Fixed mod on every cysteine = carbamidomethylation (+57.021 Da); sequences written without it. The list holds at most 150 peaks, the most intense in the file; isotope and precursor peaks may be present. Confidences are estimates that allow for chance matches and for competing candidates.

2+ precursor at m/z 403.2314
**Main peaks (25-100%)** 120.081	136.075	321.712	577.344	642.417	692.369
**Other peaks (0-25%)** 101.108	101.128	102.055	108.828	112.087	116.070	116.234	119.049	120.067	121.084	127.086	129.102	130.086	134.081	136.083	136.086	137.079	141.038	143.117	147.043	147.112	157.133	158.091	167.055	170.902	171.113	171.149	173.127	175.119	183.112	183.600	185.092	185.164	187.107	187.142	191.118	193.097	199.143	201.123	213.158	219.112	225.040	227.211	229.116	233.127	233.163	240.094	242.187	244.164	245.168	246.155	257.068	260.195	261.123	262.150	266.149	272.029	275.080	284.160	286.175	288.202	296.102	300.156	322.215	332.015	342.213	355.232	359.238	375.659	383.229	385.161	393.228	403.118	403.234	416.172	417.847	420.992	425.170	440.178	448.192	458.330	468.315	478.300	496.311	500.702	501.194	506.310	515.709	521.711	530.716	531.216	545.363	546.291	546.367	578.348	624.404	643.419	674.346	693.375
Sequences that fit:
- LDAFLAR (uncertain)
- IDAFIAR (uncertain)
Observed mass: 804.448 Da
Fragment matches for the leading candidate:
| m/z | ion |
|---|---|
| 112.087 | immonium R-NH3 |
| 120.081 | immonium F |
| 121.084 | immonium F iso1 |
| 158.091 | y1-NH3+ |
| 175.119 | y1+ |
| 201.123 | a2+ |
| 229.116 | b2+ |
| 246.155 | y2+ |
| 300.156 | b3+ |
| 342.213 | y3-NH3+ |
| 359.238 | y3+ |
| 403.234 | precursor++ |
| 506.310 | y4+ |
| 577.344 | y5+ |
| 578.348 | y5+ iso1 |
| 692.369 | y6+ |
| 693.375 | y6+ iso1 |

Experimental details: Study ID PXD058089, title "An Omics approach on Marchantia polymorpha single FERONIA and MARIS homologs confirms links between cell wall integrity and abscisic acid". The specimen is from Marchantia polymorpha. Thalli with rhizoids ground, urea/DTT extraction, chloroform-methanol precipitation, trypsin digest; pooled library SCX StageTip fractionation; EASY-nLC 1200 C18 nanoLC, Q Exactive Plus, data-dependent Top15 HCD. Recorded for this sample: run type: fraction series; material: thallus with rhizoids; pooled conditions: Tak-1, Tak-2, Mpfer-1, Mpmri-1; extract: strong cation exchange fractionation; fraction: SCX fraction 6. Protease used: trypsin. Data were collected with HCD fragmentation on Q Exactive Plus.